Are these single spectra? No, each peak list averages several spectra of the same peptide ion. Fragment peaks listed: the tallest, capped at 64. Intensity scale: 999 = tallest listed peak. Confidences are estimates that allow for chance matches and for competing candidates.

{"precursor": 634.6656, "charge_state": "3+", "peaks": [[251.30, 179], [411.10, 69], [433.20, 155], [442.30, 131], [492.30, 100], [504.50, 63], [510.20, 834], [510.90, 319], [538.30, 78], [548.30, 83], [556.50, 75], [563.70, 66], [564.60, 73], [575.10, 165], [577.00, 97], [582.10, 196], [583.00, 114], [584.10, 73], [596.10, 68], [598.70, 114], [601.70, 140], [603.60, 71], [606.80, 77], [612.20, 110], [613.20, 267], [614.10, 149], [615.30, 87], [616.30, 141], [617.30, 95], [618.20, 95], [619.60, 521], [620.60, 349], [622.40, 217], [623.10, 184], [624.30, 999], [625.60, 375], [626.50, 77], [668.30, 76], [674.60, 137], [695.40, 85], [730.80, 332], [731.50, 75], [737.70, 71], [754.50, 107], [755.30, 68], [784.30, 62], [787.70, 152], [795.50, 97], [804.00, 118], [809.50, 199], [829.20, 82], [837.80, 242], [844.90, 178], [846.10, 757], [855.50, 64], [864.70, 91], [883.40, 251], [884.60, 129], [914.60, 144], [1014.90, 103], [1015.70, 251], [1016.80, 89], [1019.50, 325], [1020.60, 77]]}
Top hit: VKTPTQVEPLNM(ox)EIMR
Estimated confidence: probable, 85%
Alternatives: VKTPTQVEPLNMEIM(ox)R [unlikely, 15%]
The site of the modification is ambiguous.
Formula: C81H140N22O26S2
Bond coverage: 9 of 15
Residues whose order the peaks leave open: V1-K2, P4-Q6, P9-L10, E13-M15
Annotation, taking the likeliest candidate: 433.20 is b8-H2O^2 | 442.30 is b8^2 | 510.20 is y8^2 | 538.30 is b10-H2O^2 | 548.30 is y4 | 575.10 is y9^2 | 624.30 is y10^2 | 695.40 is y5 | 754.50 is b7 | 787.70 is y13^2 | 809.50 is y6 | 837.80 is y14^2 | 864.70 is b15^2 | 883.40 is b8 | 884.60 is b8 iso1 | 1019.50 is y8 | 1020.60 is y8 iso1

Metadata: Derived from Rattus norvegicus. These are CID spectra. Fragment m/z values are accurate only to about 0.5.